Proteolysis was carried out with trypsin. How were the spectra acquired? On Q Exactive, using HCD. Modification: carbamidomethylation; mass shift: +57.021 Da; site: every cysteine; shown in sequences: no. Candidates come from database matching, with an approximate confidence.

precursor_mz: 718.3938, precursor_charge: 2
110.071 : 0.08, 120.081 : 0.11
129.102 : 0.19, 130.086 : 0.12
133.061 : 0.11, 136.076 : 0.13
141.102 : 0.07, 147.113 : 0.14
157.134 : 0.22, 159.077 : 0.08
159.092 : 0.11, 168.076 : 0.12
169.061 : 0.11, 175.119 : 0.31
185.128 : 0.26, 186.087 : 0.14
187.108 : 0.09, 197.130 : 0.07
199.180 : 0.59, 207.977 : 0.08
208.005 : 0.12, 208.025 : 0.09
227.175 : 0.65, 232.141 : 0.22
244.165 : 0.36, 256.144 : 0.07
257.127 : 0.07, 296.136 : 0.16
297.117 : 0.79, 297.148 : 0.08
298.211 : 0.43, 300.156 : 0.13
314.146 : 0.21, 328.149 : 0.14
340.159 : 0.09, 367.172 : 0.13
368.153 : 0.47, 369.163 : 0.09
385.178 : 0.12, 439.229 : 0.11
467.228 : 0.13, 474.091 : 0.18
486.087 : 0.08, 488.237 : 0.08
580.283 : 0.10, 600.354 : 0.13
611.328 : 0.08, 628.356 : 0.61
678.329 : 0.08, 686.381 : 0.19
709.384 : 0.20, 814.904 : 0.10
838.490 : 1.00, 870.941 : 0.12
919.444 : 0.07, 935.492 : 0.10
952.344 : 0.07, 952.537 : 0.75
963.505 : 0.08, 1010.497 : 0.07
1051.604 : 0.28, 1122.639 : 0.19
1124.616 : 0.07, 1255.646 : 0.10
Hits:
1) QGQAVNPLPWLGR: 99%
Modifications: none | Molecular formula: C65H102N20O17 | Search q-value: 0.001 | Order not shown by the fragments: Q1-G2, P7-L8, P9-L11
Peak identities:
- 159.092: immonium W
- 168.076: b2-18
- 169.061: b2-17
- 175.119: y1
- 186.087: b2
- 232.141: y2
- 296.136: b3-18
- 297.117: b3-17
- 314.146: b3
- 367.172: b4-18
- 368.153: b4-17
- 385.178: b4
- 467.228: b5-17
- 580.283: b6-18
- 611.328: y5-17
- 628.356: y5
- 709.384: parent-18^2
- 838.490: y7
- 952.537: y8
- 1051.604: y9
- 1122.639: y10